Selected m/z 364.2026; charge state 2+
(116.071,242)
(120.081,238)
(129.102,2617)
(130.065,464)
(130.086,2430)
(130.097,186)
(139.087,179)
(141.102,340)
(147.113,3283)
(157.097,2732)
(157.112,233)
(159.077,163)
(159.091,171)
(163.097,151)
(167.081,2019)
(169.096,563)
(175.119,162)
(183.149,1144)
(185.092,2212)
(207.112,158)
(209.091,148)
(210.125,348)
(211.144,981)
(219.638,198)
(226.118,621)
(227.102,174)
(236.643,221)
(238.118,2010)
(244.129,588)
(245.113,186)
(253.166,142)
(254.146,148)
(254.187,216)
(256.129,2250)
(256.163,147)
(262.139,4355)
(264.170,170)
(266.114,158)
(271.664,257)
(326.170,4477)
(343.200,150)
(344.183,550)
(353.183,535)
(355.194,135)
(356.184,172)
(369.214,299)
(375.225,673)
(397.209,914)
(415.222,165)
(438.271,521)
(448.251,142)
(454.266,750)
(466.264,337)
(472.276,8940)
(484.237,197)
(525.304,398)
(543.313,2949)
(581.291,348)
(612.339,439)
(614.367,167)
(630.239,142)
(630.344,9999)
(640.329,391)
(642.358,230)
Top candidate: PSAPLDK, probability 99%
Modifications: none
Theoretical neutral mass: 726.3912 Da
Share of listed intensity explained: 89%
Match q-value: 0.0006
Protein: Alcohol dehydrogenase class-3 (Adh5, P28474)
Protein positions: 162-168
Precursor neutral mass: 726.391 Da
Specificity: one end was not made by the enzyme
Residues the ladder does not order: none
Peak identities:
147.113 y1
262.139 y2
375.225 y3
472.276 y4
236.643 y4²⁺
543.313 y5
630.344 y6
185.092 b2
256.129 b3
353.183 b4
466.264 b5
581.291 b6
129.102 y1-H2O
130.086 y1-NH3
244.129 y2-H2O
245.113 y2-NH3
454.266 y4-H2O
525.304 y5-H2O
612.339 y6-H2O
167.081 b2-H2O
238.118 b3-H2O
448.251 b5-H2O
157.097 a2
438.271 a5
355.194 prec-H2O²⁺
141.102 AP-CO internal
159.077 SA internal
169.096 AP internal
183.149 PL-CO internal
211.144 PL internal
326.170 PLD internal
369.214 SAPL internal
397.209 APLD internal

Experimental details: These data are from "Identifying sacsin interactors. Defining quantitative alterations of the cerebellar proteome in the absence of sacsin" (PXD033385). Species in the dataset: Homo sapiens and Mus musculus. The sample: strain: C57BL/6; material: cerebellum; genotype: wild type; extract: whole tissue lysate (8 M urea); method: Orbitrap Exploris 480. The proteins were cleaved with trypsin. Peptides were fragmented with HCD.